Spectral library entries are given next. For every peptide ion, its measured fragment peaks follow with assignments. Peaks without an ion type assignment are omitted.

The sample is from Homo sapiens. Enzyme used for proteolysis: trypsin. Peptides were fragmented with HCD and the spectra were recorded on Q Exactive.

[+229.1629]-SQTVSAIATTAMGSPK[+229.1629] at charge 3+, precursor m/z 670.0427
185.092 → 14 int. SP
230.170 → 24 cleaved tag
376.275 → 23 y1
445.260 → 4 b2
473.328 → 92 y2
546.309 → 16 b3
560.359 → 12 y3
599.373 → 11 y4-H2O
617.381 → 53 y4
645.376 → 18 b4
714.397 → 21 b5-H2O
732.409 → 25 b5
748.422 → 29 y5
775.453 → 6 a6
785.435 → 18 b6-H2O
803.445 → 100 b6
819.460 → 10 y6
888.536 → 4 a7
916.530 → 36 b7
987.567 → 16 b8
How sure: confident, 99%

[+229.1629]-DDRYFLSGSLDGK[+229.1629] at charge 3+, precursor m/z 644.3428
120.081 → 100 imm F
136.076 → 35 imm Y
230.170 → 65 cleaved tag
308.666 → 13 b3^2+
345.197 → 14 b1
376.276 → 43 y1
433.297 → 71 y2
460.224 → 15 b2
548.323 → 34 y3
599.297 → 14 b3-NH3
635.816 → 9 b9^2+
661.406 → 9 y4
736.405 → 10 y11^2+
749.872 → 20 b11^2+
762.361 → 25 b4-NH3
793.922 → 15 y12^2+
892.495 → 16 y7
909.430 → 18 b5-NH3
1498.732 → 9 b11
How sure: probable, 90%

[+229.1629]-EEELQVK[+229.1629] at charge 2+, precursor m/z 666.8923
230.170 → 100 cleaved tag
331.218 → 7 a1
359.213 → 22 b1
376.275 → 65 y1
460.260 → 6 a2
475.343 → 15 y2
488.256 → 13 b2
589.302 → 16 a3
603.403 → 20 y3
617.298 → 26 b3
716.488 → 5 y4
730.383 → 21 b4
858.439 → 31 b5
957.505 → 19 b6
974.567 → 5 y6
How sure: confident, 99%

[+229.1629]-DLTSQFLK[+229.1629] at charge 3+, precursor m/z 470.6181
120.081 → 59 imm F
216.098 → 4 int. SQ
230.170 → 30 cleaved tag
345.197 → 55 b1
376.276 → 100 y1
430.286 → 13 a2
458.281 → 46 b2
489.360 → 70 y2
531.333 → 6 a3
541.318 → 21 b3-H2O
559.329 → 32 b3
618.367 → 6 a4
628.350 → 20 b4-H2O
636.429 → 31 y3
646.361 → 17 b4
746.424 → 9 a5
747.466 → 6 y4-NH3
756.410 → 11 b5-H2O
774.419 → 26 b5
921.487 → 3 b6
How sure: confident, 99%